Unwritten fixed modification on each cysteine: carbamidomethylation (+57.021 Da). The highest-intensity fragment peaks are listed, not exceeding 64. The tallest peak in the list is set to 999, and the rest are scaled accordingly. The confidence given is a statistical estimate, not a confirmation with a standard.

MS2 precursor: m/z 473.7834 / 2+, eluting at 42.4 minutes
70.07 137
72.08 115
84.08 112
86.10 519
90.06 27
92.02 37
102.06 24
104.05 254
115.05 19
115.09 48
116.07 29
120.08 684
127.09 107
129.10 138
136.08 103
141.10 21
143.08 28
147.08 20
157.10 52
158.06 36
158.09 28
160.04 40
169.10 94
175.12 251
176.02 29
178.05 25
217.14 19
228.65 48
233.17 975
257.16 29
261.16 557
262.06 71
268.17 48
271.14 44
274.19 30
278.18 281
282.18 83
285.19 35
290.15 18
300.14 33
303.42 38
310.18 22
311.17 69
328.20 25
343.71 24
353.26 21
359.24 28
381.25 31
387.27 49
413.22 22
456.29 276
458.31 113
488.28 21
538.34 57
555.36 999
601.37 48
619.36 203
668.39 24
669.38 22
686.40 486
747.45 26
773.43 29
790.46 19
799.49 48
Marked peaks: 175.12 y1, 274.19 y2, 387.27 y3, 458.31 y4, 555.36 y5, 278.18 y5^2, 686.40 y6, 343.71 y6^2, 799.49 y7, 261.16 b2, 158.09 y1-NH3, 257.16 y2-NH3, 538.34 y5-NH3, 669.38 y6-NH3, 233.17 a2, 141.10 internal-PA-CO, 169.10 internal-PA, 282.18 internal-PAI, 300.14 internal-MPA, 381.25 internal-PAIV, 413.22 internal-LMPA, 70.07 imm P, 72.08 imm V, 86.10 imm L/I, 104.05 imm M, 120.08 imm F
Proposed peptides:
- FLMPAIVR | secure
Calculated mass: 945.5470 Da
Precursor mass error: +5.5 ppm
Intensity explained: 75%
Bonds covered: 7 of 7
Organism: Candidatus Nitrospira
Observed mass: 945.552 Da
Order taken from the database: none

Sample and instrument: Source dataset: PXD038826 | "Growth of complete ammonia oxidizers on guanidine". Material from Candidatus Nitrospira inopinata was analysed. Peptides were produced with trypsin as the protease. Instrument used: Q Exactive HF. Fragmentation used: HCD.